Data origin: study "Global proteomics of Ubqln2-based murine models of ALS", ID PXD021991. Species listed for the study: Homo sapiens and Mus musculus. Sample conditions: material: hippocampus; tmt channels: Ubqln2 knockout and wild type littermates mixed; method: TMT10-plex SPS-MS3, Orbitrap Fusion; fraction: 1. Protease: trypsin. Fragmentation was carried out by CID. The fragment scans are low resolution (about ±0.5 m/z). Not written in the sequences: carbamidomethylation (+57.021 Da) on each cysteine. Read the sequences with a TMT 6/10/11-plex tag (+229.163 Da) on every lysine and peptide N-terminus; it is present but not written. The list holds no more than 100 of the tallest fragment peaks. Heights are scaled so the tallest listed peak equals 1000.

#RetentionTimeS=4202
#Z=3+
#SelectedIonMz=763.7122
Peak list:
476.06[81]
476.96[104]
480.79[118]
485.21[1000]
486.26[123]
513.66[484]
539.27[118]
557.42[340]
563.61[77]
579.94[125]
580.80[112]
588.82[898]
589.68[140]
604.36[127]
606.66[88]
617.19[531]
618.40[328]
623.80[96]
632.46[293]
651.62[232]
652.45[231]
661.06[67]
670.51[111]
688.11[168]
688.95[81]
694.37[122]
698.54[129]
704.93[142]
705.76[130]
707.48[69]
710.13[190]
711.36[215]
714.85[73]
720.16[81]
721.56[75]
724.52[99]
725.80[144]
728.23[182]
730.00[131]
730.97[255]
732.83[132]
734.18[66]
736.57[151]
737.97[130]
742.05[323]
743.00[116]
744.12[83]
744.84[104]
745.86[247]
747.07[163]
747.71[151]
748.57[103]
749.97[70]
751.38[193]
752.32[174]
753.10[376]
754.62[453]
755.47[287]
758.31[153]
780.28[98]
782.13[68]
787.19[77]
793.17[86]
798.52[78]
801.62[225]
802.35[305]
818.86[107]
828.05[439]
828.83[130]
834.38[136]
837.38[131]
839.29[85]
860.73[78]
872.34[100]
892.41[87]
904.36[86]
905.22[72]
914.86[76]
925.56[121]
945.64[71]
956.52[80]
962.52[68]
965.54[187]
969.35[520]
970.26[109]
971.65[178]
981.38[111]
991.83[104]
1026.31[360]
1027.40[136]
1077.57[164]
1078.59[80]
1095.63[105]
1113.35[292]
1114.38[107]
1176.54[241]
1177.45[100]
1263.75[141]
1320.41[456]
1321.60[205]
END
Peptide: AFGLTDDQVSGPPSAPTEDR, 0.99
PTMs: only the fixed ones
Formula: C95[13C]4H154N25[15N]O36
Calculated mass: 2288.1124 Da
Intensity explained: 38%
Cleavages seen: 8 of 19
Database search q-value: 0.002
Species: Mus musculus
Observed mass: 2288.115 Da
Cleavage: one end was not made by the enzyme
Stretches of unproven order: A1-D6, D7-Q8, P13-S14, P16-R20
Peaks accounted for: y5 = 617.19 | y6 = 688.11 | y8 = 872.34 | y9 = 969.35 | y9++ = 485.21 | y10 = 1026.31 | y10++ = 513.66 | y11 = 1113.35 | y11++ = 557.42 | y12++ = 606.66 | y14++ = 728.23 | b6 = 834.38 | b8 = 1077.57 | b9 = 1176.54 | b10++ = 632.46 | b11 = 1320.41 | b11++ = 661.06 | b14++ = 801.62 | b15-H2O++ = 828.05 | y6 13C = 688.95 | y9 13C = 970.26 | y10 13C = 1027.40 | b8 13C = 1078.59 | y11 13C = 1114.38 | b9 13C = 1177.45 | b11 13C = 1321.60